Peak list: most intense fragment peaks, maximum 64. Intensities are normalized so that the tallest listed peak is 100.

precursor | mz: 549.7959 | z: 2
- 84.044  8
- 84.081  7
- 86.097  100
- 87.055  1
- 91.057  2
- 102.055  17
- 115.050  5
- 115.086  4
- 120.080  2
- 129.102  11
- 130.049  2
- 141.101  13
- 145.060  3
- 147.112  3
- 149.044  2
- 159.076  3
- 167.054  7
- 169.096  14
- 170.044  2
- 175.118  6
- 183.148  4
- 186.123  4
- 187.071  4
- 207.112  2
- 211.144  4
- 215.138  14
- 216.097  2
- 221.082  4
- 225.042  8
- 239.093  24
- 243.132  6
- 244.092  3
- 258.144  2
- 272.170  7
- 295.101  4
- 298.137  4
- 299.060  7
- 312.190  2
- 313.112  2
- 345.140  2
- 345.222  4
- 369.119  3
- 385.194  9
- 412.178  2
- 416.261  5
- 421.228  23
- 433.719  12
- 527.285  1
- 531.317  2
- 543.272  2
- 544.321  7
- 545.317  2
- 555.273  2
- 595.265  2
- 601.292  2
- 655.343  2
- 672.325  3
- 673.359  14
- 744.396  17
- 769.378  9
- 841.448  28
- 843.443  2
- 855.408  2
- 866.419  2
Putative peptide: SGLPAEQAGLR (confident)
PTMs: none; Elemental formula: C46H79N15O16; Calculated monoisotopic mass: 1097.5829 Da; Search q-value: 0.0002; Source protein: PDZ domain-containing protein (NITMOv2_3593, A0A0K2GGA6); Protein positions: 345-355
Marked peaks:
- 84.044  8 [imm. E-H2O]
- 84.081  7 [?]
- 86.097  100 [imm. L/I]
- 87.055  1 [?]
- 91.057  2 [?]
- 102.055  17 [imm. E]
- 115.050  5 [?]
- 115.086  4 [?]
- 120.080  2 [?]
- 129.102  11 [?]
- 130.049  2 [?]
- 141.101  13 [int. PA-CO]
- 145.060  3 [b2]
- 147.112  3 [?]
- 149.044  2 [?]
- 159.076  3 [?]
- 167.054  7 [?]
- 169.096  14 [int. PA]
- 170.044  2 [?]
- 175.118  6 [y1]
- 183.148  4 [int. LP-CO]
- 186.123  4 [?]
- 187.071  4 [?]
- 207.112  2 [?]
- 211.144  4 [int. LP]
- 215.138  14 [?]
- 216.097  2 [?]
- 221.082  4 [?]
- 225.042  8 [?]
- 239.093  24 [?]
- 243.132  6 [?]
- 244.092  3 [?]
- 258.144  2 [b3]
- 272.170  7 [?]
- 295.101  4 [?]
- 298.137  4 [int. PAE]
- 299.060  7 [?]
- 312.190  2 [?]
- 313.112  2 [?]
- 345.140  2 [?]
- 345.222  4 [y3]
- 369.119  3 [?]
- 385.194  9 [?]
- 412.178  2 [?]
- 416.261  5 [y4]
- 421.228  23 [y8++]
- 433.719  12 [?]
- 527.285  1 [?]
- 531.317  2 [?]
- 543.272  2 [?]
- 544.321  7 [y5]
- 545.317  2 [?]
- 555.273  2 [b6]
- 595.265  2 [?]
- 601.292  2 [?]
- 655.343  2 [y6-H2O]
- 672.325  3 [?]
- 673.359  14 [y6]
- 744.396  17 [y7]
- 769.378  9 [?]
- 841.448  28 [y8]
- 843.443  2 [?]
- 855.408  2 [?]
- 866.419  2 [?]

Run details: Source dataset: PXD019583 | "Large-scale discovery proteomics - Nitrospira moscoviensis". This one is from Nitrospira moscoviensis. Sample details: run type: fraction series; strain: M-1; genome: NZ_CP011801.1; material: cells; medium: NOB mineral salts medium with nitrite; setting: membrane bioreactor, steady state; extract: soluble protein fraction, high pH reversed-phase fractionated; fraction: high pH fraction 2. Enzymatic digestion was performed using trypsin. The spectra were recorded on Q Exactive.